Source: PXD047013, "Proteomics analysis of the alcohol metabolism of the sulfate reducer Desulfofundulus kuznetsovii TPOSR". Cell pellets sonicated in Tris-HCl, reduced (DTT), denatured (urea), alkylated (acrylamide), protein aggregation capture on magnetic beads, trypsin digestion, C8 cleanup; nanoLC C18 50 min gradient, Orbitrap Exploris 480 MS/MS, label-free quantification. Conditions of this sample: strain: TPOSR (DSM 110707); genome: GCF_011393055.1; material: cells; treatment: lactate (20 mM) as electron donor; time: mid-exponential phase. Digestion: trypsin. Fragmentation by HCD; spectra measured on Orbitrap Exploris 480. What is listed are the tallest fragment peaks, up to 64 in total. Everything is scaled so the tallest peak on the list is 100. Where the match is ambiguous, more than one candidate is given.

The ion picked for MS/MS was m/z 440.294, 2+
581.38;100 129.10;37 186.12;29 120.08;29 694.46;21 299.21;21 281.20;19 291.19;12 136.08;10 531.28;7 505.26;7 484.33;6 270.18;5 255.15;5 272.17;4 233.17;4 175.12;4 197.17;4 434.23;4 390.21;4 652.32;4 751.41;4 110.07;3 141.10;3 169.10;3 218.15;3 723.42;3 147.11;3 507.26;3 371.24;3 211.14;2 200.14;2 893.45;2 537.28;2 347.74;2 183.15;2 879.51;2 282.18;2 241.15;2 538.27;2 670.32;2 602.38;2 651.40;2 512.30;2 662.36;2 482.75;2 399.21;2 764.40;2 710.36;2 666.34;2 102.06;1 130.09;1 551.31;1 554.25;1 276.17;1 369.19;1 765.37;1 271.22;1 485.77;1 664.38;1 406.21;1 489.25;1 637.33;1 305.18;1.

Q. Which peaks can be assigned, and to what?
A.
169.10	b2-NH3
175.12	y1
183.15	int(LP-CO)
186.12	b2
211.14	int(LP)
255.15	y2-NH3
271.22	a3
272.17	y2
281.20	b3-H2O
282.18	b3-NH3
291.19	y5++
299.21	b3
347.74	y6++
371.24	y3
484.33	y4
581.38	y5
694.46	y6

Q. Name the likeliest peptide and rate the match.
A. GKLPLVPR (0.99)
Probable second peptide in the scan: NKYTYFASEAK/3 at m/z 441.22, with y1 147.11, y2 218.15, b3 406.21, y4 434.23, y5 505.26, b4 507.26, b5 670.32